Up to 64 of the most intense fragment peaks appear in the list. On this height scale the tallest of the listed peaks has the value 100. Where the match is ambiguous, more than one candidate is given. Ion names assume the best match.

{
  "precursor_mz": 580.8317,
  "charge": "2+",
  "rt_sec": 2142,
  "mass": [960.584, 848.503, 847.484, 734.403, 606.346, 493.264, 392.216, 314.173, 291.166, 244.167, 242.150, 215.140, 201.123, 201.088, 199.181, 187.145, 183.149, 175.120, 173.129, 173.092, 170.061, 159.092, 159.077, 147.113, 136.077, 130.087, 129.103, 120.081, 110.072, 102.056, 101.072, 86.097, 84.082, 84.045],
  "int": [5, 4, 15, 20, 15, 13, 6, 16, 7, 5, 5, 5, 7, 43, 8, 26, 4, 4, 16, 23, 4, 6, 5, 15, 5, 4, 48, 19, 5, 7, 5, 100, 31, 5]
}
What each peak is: 147.113 -> y1, 291.166 -> y3, 392.216 -> y4, 493.264 -> y5, 606.346 -> y6, 734.403 -> y7, 847.484 -> y8, 960.584 -> y9, 201.088 -> b2, 314.173 -> b3, 129.103 -> y1-H2O, 130.087 -> y1-NH3, 173.092 -> a2, 159.077 -> int. TG, 187.145 -> int. IT-CO, 215.140 -> int. IT, 242.150 -> int. IQ, 84.045 -> E-H2O immonium, 84.082 -> K-NH3 immonium, 86.097 -> L/I immonium, 101.072 -> Q immonium, 102.056 -> E immonium
Call: AEIIQITTGSK 99%
Formula: C50H89N13O18 | Calculated monoisotopic mass: 1159.6449 Da | Matched intensity: 83% | Bond coverage: 8 of 10 | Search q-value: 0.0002 | Organism: Dictyostelium discoideum | Neutral mass: 1159.649 Da | Stretches of unproven order: A1-E2, G9-S10

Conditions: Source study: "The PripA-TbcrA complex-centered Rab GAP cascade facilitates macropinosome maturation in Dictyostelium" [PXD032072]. The sample was taken from Dictyostelium discoideum. The protease here was trypsin. How were the spectra acquired? On Q Exactive, using HCD.